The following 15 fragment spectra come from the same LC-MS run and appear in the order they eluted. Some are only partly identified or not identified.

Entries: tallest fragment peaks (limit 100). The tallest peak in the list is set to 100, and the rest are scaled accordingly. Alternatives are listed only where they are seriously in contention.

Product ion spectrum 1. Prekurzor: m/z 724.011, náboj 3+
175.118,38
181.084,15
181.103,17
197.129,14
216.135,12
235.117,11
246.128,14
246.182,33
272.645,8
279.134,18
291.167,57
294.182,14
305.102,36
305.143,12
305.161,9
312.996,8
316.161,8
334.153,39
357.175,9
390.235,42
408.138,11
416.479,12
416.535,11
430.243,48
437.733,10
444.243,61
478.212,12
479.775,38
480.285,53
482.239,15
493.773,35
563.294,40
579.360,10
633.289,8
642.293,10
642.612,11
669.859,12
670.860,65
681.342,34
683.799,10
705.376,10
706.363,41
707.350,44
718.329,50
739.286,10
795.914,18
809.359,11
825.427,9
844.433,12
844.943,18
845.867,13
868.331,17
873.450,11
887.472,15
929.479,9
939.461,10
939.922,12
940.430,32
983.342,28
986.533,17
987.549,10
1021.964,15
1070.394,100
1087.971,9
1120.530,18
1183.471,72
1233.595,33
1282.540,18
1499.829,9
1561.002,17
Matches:
1) RKETVC(+57.02)IVLSDETC(+57.02)SDEK via the M+1 peak | 90%
Fragment assignments: b7^2 = 444.24; y4 = 478.21; b8^2 = 493.77; b12-NH3^2 = 707.35; y6 = 739.29; y7 = 868.33; b7 = 887.47; b8 = 986.53; y9 = 1070.39; y10 = 1183.47; y11 = 1282.54

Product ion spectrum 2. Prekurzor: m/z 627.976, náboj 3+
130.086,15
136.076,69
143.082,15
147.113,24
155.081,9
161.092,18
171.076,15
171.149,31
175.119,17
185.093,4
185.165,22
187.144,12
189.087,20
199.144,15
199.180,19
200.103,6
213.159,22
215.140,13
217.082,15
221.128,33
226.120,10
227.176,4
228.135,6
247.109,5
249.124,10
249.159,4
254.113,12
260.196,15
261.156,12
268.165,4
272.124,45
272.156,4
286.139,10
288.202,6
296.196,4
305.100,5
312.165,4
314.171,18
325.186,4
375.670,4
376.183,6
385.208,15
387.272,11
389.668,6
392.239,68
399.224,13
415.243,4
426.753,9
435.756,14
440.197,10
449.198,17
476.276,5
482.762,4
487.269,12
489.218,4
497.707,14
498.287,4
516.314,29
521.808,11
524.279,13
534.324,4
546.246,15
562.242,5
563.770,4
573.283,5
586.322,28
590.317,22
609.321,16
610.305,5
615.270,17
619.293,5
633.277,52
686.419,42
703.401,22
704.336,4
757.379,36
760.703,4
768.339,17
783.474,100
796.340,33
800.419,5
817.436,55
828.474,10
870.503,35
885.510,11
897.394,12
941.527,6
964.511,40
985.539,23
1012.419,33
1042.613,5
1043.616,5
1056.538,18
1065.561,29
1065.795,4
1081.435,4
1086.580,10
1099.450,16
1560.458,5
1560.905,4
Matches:
1) RGGSMGSYTDSPGIEVIR | 99%
Fragment assignments: imm Y = 136.08; int. PG = 155.08; y1 = 175.12; int. SP = 185.09; int. VI-CO = 185.17; int. TD-CO = 189.09; int. VI = 213.16; int. TD = 217.08; int. PGI = 268.17; y2 = 288.20; y3 = 387.27; b8-H2O^2 = 389.67; y7^2 = 392.24; int. GIEV = 399.22; y8-H2O^2 = 426.75; y8^2 = 435.76; b9-H2O^2 = 440.20; b9^2 = 449.20; b10-H2O^2 = 497.71; y4 = 516.31; b6 = 546.25; b7-H2O = 615.27; b7 = 633.28; y6 = 686.42; y7 = 783.47; b8 = 796.34; y8 = 870.50; b9 = 897.39; y9 = 985.54; b10 = 1012.42; b11-H2O = 1081.44; y10 = 1086.58; b11 = 1099.45

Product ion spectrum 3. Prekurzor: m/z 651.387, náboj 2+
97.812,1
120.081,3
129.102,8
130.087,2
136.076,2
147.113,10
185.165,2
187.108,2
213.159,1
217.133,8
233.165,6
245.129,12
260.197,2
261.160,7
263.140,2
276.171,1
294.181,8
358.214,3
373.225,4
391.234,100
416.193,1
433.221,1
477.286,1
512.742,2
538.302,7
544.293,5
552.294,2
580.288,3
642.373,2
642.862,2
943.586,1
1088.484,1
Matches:
1) NDKNTLELILK via the M+1 peak | 65%
2) PFLGSRVGINIK via the M+1 peak | 5%
3) other | 30%
Another sequence also explains some of the peaks.
Fragment assignments for the leading candidate: y1-H2O = 129.10; y1-NH3 = 130.09; y1 = 147.11; y2 = 260.20; p-NH3^2 = 642.37; y8 = 943.59

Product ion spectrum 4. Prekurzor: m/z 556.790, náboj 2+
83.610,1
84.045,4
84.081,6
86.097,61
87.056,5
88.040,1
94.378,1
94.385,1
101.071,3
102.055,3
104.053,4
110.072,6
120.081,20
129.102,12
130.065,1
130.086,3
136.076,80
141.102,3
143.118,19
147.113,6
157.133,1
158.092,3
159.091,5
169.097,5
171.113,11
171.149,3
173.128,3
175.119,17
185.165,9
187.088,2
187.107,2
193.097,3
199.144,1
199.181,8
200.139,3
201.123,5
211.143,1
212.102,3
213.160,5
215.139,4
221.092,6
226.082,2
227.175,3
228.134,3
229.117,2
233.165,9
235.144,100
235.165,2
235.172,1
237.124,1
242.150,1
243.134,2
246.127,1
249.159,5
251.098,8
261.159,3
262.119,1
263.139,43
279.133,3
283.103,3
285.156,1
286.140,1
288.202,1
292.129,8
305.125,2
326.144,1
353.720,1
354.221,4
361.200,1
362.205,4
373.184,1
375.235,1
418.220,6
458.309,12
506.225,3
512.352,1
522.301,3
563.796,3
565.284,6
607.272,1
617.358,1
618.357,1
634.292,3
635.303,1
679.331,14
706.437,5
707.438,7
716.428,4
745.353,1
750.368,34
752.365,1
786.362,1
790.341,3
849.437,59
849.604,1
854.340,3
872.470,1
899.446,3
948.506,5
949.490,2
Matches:
1) YVVANFGWR via the M+1 peak | 99%
Fragment assignments: imm N = 87.06; imm F = 120.08; imm Y = 136.08; int. VA-CO = 143.12; y1-NH3 = 158.09; imm W = 159.09; int. VA = 171.11; int. VV-CO = 171.15; y1 = 175.12; int. VV = 199.14; a2 = 235.14; int. NF = 262.12; b2 = 263.14; int. VAN = 285.16; y2 = 361.20; b3 = 362.21; y3 = 418.22; y4 = 565.28; y5 = 679.33; y6 = 750.37; y7 = 849.44; y8 = 948.51

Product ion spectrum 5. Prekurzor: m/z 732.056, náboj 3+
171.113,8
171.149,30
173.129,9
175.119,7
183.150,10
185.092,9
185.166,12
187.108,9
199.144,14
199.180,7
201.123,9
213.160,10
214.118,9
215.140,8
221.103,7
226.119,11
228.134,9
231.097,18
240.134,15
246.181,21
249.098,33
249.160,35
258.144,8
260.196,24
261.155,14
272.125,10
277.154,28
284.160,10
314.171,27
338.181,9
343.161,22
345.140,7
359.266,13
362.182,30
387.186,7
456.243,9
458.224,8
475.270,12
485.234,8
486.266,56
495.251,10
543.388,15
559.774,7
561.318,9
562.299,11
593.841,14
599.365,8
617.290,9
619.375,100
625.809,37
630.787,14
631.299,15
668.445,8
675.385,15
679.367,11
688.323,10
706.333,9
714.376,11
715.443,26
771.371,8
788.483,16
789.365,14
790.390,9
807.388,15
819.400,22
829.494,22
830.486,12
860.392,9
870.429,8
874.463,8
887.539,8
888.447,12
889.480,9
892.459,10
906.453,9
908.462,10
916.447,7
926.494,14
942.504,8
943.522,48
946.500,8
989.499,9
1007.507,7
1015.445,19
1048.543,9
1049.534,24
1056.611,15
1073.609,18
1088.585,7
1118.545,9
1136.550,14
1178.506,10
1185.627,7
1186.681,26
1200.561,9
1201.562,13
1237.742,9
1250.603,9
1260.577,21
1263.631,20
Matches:
1) EKEFTATVTEINNGDALVLK via the M+2 peak | 99%
Fragment assignments: b3-H2O^2 = 185.09; b2-H2O = 240.13; b2 = 258.14; y2 = 260.20; y3 = 359.27; b3 = 387.19; int. TEIN = 458.22; b9-H2O^2 = 495.25; y5 = 543.39; b10-H2O^2 = 559.77; b5-H2O = 617.29; b6-H2O = 688.32; b6 = 706.33; y7 = 715.44; b7-H2O = 789.37; b7 = 807.39; y8 = 829.49; b8-H2O = 888.45; b8 = 906.45; y9-NH3 = 926.49; y9 = 943.52; b9-H2O = 989.50; b9 = 1007.51; y10 = 1056.61; b10-H2O = 1118.55; b10 = 1136.55; y11 = 1185.63

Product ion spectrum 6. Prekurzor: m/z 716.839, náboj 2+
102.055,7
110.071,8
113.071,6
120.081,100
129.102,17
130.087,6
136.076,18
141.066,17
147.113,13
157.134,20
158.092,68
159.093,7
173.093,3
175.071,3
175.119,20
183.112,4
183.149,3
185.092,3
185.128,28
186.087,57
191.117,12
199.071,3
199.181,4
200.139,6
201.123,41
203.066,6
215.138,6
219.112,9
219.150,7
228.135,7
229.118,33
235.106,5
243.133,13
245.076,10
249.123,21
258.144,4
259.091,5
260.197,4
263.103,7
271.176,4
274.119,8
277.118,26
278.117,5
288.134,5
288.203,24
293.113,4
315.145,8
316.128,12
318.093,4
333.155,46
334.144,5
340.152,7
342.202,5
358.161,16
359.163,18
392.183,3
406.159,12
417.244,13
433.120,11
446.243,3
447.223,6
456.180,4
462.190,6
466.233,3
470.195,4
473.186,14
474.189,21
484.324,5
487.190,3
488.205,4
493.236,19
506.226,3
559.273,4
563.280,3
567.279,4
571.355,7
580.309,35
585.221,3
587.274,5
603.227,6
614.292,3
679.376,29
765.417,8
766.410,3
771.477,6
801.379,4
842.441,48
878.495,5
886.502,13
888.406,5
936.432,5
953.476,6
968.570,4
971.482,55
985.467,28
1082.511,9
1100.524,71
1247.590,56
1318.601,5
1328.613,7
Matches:
1) IAFDPSSFTMTSK via the M+1 peak | 80%
2) other | 20%
Fragment assignments: imm F = 120.08; y1-H2O = 129.10; y1-NH3 = 130.09; y1 = 147.11; a2 = 157.13; b2 = 185.13; b4 = 447.22; y4 = 466.23; y9^2 = 493.24; y5 = 567.28; y7 = 801.38; y8 = 888.41; y9 = 985.47; y12 = 1318.60

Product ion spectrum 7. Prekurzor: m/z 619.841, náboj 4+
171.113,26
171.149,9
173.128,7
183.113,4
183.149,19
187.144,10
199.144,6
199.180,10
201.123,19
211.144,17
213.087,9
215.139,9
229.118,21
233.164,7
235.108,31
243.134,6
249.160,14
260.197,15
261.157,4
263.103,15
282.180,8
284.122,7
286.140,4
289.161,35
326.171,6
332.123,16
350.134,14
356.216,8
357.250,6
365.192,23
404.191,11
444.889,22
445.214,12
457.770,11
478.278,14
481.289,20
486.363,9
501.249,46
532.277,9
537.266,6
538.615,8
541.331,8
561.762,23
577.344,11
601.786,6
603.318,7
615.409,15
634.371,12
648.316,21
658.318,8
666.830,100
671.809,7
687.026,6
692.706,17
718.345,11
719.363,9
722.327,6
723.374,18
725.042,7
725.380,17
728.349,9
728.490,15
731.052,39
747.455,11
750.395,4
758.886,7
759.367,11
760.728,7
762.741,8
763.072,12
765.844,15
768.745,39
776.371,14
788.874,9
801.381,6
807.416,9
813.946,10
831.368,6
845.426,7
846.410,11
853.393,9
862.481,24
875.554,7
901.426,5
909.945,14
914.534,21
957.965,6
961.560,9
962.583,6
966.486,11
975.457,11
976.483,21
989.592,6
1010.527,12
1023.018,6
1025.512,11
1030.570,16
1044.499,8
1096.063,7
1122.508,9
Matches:
1) GLIDGTYKHEKNENFLELLIK via the M+2 peak | 99%
Fragment assignments: b2 = 171.11; y3^2 = 187.14; y2 = 260.20; y4 = 486.36; y5 = 615.41; y17^3 = 692.71; y6 = 728.49; y18^3 = 731.05; y19^3 = 768.75; y13^2 = 813.95; y7 = 875.55; y8 = 989.59; y18^2 = 1096.06

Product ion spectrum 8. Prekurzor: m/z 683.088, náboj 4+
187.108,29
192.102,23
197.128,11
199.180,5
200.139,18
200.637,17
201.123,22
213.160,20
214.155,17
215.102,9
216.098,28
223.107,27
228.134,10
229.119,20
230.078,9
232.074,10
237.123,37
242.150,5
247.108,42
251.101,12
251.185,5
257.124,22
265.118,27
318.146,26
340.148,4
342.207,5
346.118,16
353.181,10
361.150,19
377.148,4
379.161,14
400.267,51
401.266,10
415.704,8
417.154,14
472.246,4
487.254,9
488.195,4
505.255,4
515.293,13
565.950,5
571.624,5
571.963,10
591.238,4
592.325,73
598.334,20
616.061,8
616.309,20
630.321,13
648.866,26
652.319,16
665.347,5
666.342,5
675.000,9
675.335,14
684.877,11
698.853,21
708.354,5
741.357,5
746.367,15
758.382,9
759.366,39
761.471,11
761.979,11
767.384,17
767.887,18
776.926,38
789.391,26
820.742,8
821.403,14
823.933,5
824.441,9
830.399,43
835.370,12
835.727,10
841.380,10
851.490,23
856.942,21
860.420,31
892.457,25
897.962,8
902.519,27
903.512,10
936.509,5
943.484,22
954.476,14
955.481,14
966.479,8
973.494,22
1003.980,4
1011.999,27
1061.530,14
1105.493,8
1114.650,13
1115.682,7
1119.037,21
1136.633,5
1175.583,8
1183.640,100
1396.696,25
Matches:
1) YSQIDVDNFIHPDLQLAEDDPKR via the M+1 peak | 99%
Fragment assignments: y3^2 = 200.64; a2 = 223.11; b2 = 251.10; b3-H2O = 361.15; int. DNF = 377.15; b3 = 379.16; y3 = 400.27; y7^2 = 415.70; y8^2 = 472.25; y4 = 515.29; y5 = 630.32; y17^3 = 675.00; y17^3+i = 675.34; y12^2 = 698.85; y6-H2O = 741.36; y19^3 = 746.37; y13-H2O^2 = 758.38; y6 = 759.37; y13^2 = 767.38; y13^2+i = 767.89; y14^2 = 823.93; y14^2+i = 824.44; y7 = 830.40; y8 = 943.48; y16^2 = 954.48; y17^2 = 1012.00; y18^2 = 1061.53; y19^2 = 1119.04; y20^2 = 1175.58; y12 = 1396.70

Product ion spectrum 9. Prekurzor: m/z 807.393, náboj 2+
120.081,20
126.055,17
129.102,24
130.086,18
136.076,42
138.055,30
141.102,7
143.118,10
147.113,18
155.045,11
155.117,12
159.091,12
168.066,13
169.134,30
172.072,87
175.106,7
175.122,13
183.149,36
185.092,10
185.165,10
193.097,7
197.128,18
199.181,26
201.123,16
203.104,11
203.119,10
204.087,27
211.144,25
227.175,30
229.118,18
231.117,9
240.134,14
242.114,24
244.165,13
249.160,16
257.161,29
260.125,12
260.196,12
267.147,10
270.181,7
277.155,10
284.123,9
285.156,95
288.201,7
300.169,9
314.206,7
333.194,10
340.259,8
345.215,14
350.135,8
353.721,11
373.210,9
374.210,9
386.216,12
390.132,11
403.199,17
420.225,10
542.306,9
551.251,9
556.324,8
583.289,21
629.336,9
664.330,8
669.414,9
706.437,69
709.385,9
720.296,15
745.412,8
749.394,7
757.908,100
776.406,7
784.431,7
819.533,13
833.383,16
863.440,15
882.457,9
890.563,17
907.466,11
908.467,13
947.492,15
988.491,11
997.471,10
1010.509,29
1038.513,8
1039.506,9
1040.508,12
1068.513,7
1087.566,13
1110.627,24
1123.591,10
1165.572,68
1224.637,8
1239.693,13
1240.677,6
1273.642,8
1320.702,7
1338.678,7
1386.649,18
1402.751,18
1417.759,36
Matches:
1) GNLYPADYC(+57.02)LLWK via the M+1 peak | 99%
Fragment assignments: y1-H2O = 129.10; y1-NH3 = 130.09; imm Y = 136.08; y1 = 147.11; b2-NH3 = 155.05; imm W = 159.09; b2 = 172.07; a3 = 257.16; b3-H2O = 267.15; int. PAD = 284.12; b3 = 285.16; y2 = 333.19; int. ADY = 350.14; int. LYP = 374.21; y9^2 = 583.29; y6 = 882.46; y8 = 1068.51; y9 = 1165.57

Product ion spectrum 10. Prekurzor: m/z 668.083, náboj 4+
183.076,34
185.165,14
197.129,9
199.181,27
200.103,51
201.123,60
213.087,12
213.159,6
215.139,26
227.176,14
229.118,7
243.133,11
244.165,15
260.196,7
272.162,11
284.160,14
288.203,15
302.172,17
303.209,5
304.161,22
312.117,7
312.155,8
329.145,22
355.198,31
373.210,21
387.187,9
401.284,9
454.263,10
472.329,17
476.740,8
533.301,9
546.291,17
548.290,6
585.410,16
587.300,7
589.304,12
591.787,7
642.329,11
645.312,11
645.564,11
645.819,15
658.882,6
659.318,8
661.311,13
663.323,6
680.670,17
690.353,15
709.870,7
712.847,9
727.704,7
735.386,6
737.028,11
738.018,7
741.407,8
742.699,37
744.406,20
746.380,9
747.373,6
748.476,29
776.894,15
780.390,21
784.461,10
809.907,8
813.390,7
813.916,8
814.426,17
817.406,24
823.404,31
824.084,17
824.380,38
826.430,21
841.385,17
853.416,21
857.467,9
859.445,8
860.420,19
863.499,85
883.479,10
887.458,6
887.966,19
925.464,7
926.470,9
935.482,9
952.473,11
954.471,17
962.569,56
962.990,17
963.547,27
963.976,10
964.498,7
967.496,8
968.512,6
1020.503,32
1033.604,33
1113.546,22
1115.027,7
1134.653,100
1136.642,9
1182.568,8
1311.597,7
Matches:
1) AQELWDC(+57.02)IVKLETEKYDLEER via the M+2 peak | 99%
Fragment assignments: b2-NH3 = 183.08; b2 = 200.10; y2 = 304.16; b3-NH3 = 312.12; b3 = 329.15; y7^2 = 476.74; y4 = 546.29; y9^2 = 591.79; y15^3 = 642.33; y5 = 661.31; p-NH3^4 = 663.32; y16^3 = 680.67; y11^2 = 712.85; y17^3 = 742.70; y12^2 = 776.89; y18^3 = 780.39; y19^3 = 823.40; y6 = 824.38; y13^2 = 826.43; y7 = 952.47; y15-NH3^2 = 954.47; y15^2 = 962.99; y16^2 = 1020.50; y17^2 = 1113.55; y9 = 1182.57; y10 = 1311.60

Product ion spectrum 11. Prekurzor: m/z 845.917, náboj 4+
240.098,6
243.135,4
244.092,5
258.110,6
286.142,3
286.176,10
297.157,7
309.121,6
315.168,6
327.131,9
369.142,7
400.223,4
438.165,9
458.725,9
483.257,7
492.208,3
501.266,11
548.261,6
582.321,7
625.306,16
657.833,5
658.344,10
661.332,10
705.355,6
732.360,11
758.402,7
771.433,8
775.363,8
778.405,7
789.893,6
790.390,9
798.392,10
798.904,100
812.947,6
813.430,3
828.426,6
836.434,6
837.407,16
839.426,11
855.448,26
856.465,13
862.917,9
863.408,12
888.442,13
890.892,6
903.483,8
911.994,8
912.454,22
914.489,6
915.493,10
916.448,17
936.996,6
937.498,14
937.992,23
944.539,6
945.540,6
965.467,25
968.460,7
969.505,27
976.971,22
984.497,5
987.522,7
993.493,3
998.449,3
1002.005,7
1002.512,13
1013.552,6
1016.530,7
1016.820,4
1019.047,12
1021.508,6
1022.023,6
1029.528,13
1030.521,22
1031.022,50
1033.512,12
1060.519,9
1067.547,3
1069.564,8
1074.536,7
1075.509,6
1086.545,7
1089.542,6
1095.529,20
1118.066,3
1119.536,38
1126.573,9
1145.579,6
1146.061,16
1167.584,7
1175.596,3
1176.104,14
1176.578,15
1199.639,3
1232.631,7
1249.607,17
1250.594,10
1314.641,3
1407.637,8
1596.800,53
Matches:
1) ISTEDKQNLLGDIEVEWNGDRFNNFANLK via the M+1 peak | 90%
Fragment assignments: b8^2 = 458.73; b12^2 = 657.83; y12^2 = 705.36; y13-NH3^2 = 789.89; y13-NH3^2+i = 790.39; y13^2 = 798.39; b15^2 = 828.43; y14^2 = 862.92; y15^2 = 912.45; b8 = 916.45; y16-NH3^2 = 968.46; y16^2 = 976.97; b9 = 1029.53; y17^2 = 1033.51; y27^3 = 1060.52; y28^3 = 1089.54; y19^2 = 1119.54; y20-NH3^2 = 1167.58; y20^2 = 1176.10; b11 = 1199.64; y21^2 = 1232.63; b12 = 1314.64

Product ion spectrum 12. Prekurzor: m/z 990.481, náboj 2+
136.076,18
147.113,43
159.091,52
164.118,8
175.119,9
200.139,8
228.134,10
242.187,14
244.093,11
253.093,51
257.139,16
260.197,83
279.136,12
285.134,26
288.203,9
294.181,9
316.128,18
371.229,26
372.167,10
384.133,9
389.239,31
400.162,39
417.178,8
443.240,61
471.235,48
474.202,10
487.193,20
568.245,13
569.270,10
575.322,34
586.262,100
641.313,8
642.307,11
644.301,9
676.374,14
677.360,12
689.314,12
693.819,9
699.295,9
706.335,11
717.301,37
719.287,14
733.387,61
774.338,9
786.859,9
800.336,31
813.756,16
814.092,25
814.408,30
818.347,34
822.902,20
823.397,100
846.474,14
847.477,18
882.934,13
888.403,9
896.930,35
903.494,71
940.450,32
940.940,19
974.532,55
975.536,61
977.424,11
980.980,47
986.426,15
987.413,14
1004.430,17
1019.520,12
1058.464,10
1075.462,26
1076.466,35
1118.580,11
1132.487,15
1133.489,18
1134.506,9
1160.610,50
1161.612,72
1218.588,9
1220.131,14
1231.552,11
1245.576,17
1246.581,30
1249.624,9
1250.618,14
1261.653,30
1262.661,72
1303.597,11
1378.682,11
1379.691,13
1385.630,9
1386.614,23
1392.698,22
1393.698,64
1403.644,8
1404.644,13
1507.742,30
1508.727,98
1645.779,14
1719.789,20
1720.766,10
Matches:
1) VSFHDMTWAGLGTWELK via the M+2 peak | 99%
Fragment assignments: y1 = 147.11; imm W = 159.09; int. GLG = 228.13; y2-H2O = 242.19; int. HD = 253.09; int. FH-CO = 257.14; y2 = 260.20; int. FH = 285.13; int. WE = 316.13; y3-H2O = 371.23; int. SFH = 372.17; int. HDM = 384.13; y3 = 389.24; int. FHD = 400.16; int. TWE = 417.18; a4 = 443.24; b4 = 471.24; int. GTWE = 474.20; int. SFHD = 487.19; y4 = 575.32; b5 = 586.26; b6-H2O = 699.30; b6 = 717.30; y6 = 733.39; b7-H2O = 800.34; b7 = 818.35; y14^2 = 822.90; y14^2+i = 823.40; y7 = 846.47; y7+i = 847.48; y8 = 903.49; y9 = 974.53; y9+i = 975.54; b8-H2O = 986.43; b8 = 1004.43; b9 = 1075.46; b9+i = 1076.47; b10 = 1132.49; b10+i = 1133.49; y10 = 1160.61; y10+i = 1161.61; b11 = 1245.58; b11+i = 1246.58; y11 = 1261.65; y11+i = 1262.66; b13-H2O = 1385.63; y12 = 1392.70; y12+i = 1393.70; b13 = 1403.64; b13+i = 1404.64

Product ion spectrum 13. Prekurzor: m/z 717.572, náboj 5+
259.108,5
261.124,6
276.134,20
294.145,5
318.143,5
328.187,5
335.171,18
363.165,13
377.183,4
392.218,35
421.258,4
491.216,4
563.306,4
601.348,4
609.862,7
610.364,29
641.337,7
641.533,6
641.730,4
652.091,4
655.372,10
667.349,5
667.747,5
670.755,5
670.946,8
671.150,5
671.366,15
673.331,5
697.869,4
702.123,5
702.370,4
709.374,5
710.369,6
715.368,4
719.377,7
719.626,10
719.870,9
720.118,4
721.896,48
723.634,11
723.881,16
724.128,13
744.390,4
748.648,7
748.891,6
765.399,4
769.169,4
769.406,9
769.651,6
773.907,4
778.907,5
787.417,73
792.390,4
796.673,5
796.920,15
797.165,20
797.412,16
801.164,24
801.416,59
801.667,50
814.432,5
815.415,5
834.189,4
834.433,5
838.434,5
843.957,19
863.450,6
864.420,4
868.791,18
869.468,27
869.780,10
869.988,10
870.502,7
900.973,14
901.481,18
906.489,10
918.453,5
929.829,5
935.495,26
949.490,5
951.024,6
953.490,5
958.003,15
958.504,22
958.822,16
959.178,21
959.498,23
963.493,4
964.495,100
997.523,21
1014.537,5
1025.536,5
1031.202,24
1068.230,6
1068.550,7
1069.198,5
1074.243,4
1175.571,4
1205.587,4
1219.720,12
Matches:
1) GSAFQTVSSLYREQLNNLMTTLRSTQPHFVR via the M+2 peak | 98%
Fragment assignments: int. FQ = 276.13; y5^2 = 328.19; a4 = 335.17; b4 = 363.17; int. FQT = 377.18; y6^2 = 392.22; y3 = 421.26; b5 = 491.22; y5 = 655.37; y11^2 = 671.37; b7-H2O = 673.33; y18^3 = 719.38; y12^2 = 721.90; y13-NH3^2 = 778.91; y13^2 = 787.42; y20^3 = 814.43; b15^2 = 834.43; y14^2 = 843.96; y21^3 = 868.79; y15^2 = 900.97; y15^2+i = 901.48; y22^3 = 906.49; y23^3 = 935.50; y16-NH3^2 = 949.49; y8-H2O = 953.49; y16^2 = 958.00; y16^2+i = 958.50; y24^3 = 964.50; y25^3 = 997.52; y17^2 = 1014.54; y26^3 = 1031.20

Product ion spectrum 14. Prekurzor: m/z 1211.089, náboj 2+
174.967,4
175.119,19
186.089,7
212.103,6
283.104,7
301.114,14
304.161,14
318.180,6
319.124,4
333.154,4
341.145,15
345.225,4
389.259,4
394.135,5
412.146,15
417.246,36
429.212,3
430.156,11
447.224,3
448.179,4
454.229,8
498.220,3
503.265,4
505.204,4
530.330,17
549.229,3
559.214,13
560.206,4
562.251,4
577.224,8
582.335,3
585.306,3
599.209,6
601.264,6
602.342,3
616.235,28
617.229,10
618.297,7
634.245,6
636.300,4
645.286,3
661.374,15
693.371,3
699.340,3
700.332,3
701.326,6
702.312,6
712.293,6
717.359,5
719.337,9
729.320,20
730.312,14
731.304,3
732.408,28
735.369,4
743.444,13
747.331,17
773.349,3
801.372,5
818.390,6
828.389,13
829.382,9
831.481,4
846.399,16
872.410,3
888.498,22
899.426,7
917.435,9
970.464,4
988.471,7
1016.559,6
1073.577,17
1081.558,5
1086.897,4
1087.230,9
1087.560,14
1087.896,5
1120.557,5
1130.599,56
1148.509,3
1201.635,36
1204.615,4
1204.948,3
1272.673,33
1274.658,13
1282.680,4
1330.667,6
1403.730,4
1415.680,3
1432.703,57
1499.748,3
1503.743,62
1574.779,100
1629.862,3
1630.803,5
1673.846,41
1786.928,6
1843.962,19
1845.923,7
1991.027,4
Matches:
1) EDGQFGLVAAC(+57.02)AAGGQGVAMILER via the M+1 peak | 99%
Fragment assignments: y1 = 175.12; int. GQ = 186.09; int. DGQ = 301.11; y2 = 304.16; int. FGL = 318.18; int. GQF = 333.15; b4-H2O = 412.15; y3 = 417.25; b4 = 430.16; int. DGQF = 448.18; y4 = 530.33; a5 = 549.23; b5-H2O = 559.21; b5 = 577.22; b6-H2O = 616.24; b6 = 634.25; y5 = 661.37; a7 = 719.34; b7-H2O = 729.32; y6 = 732.41; b7 = 747.33; b8-H2O = 828.39; y7 = 831.48; b8 = 846.40; y8 = 888.50; b9-H2O = 899.43; b9 = 917.44; b10-H2O = 970.46; b10 = 988.47; y9 = 1016.56; y10 = 1073.58; y11 = 1130.60; b11 = 1148.51; y12 = 1201.64; y13 = 1272.67; y14-NH3 = 1415.68; y14 = 1432.70; y15 = 1503.74; y16 = 1574.78; y17 = 1673.85; y18 = 1786.93; y19 = 1843.96; y20 = 1991.03

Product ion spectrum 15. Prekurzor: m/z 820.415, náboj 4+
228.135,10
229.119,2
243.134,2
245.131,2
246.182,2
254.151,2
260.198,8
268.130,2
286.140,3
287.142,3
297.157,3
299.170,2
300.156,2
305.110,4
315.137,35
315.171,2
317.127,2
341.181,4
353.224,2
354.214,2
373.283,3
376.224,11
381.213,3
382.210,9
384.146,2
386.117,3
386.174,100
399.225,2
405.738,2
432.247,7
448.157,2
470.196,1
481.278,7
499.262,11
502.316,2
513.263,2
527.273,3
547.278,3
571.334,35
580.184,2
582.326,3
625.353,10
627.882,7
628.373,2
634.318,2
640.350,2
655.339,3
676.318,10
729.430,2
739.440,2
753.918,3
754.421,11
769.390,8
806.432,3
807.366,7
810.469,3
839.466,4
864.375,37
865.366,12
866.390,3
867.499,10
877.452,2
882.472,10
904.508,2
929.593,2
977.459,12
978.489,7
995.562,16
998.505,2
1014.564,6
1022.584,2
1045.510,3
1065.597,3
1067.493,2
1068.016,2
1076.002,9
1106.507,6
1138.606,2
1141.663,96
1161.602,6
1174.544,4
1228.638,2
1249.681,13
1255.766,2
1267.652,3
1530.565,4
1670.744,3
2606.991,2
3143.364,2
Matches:
1) VDALNILAGFLPGVQVTYNGEEIGMEDGEVK via the M+1 peak | 99%
Fragment assignments: y2 = 246.18; b3-H2O = 268.13; b3 = 286.14; b4-H2O = 381.21; b4 = 399.23; y4 = 432.25; b5 = 513.26; y5 = 547.28; y6 = 676.32; b7 = 739.44; y7 = 807.37; b8 = 810.47; y8 = 864.38; b9 = 867.50; y9 = 977.46; b10 = 1014.56; y20-NH3^2 = 1067.49; y20^2 = 1076.00; y10 = 1106.51; y15 = 1670.74

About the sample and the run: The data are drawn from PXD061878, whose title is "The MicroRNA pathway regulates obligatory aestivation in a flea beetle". Species sampled: Psylliodes chrysocephalus. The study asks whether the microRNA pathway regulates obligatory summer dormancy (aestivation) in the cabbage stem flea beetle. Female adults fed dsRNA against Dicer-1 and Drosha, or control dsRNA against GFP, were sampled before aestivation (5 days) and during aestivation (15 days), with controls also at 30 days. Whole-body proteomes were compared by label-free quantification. Conditions of this sample: material: whole body, adult females (pool of 4). Digestion protease: trypsin. MS/MS on Q Exactive, fragmentation by HCD.